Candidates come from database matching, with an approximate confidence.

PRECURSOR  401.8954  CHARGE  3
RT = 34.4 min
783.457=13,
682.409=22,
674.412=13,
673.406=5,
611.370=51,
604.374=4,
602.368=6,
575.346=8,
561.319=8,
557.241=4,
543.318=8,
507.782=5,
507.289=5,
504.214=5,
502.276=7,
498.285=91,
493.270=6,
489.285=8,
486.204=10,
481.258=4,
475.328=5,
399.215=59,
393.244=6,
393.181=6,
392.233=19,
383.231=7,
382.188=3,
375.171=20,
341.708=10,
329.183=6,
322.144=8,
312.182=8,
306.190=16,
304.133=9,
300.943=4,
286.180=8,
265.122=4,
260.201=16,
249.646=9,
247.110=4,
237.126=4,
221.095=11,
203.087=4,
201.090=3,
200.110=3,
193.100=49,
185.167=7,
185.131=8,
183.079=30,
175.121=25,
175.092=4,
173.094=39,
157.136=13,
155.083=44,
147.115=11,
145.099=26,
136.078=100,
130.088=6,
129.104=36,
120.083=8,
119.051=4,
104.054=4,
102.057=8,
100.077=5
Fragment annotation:
* 147.115 = y1+
* 475.328 = y4+
* 604.374 = y5+
* 173.094 = b2+
* 130.088 = y1-NH3+
* 507.289 = y9-H2O++
* 507.782 = y9-NH3++
* 155.083 = b2-H2O+
* 145.099 = a2+
Possible peptides:
#1 ATQDALESLKK (90%)
Formula: C51H90N14O19
Calculated mass: 1202.6507 Da
Intensity explained: 15%
Bonds covered: 4 of 10
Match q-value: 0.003
Organism: Leuconostoc gelidum
Order not shown by the fragments: A1-T2, Q3-L6, S8-K10

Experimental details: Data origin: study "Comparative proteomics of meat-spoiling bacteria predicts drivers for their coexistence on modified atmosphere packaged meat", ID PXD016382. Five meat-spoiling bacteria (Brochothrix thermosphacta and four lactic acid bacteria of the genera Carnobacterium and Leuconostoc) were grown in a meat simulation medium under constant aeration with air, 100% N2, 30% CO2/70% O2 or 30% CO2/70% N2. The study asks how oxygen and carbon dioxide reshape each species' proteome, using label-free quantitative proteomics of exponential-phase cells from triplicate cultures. Sample details: material: bacterial cells; medium: meat simulation medium; time: exponential growth phase. Proteins were subjected to digestion with trypsin. For these measurements the instrument was Q Exactive HF-X and fragmentation was done by HCD.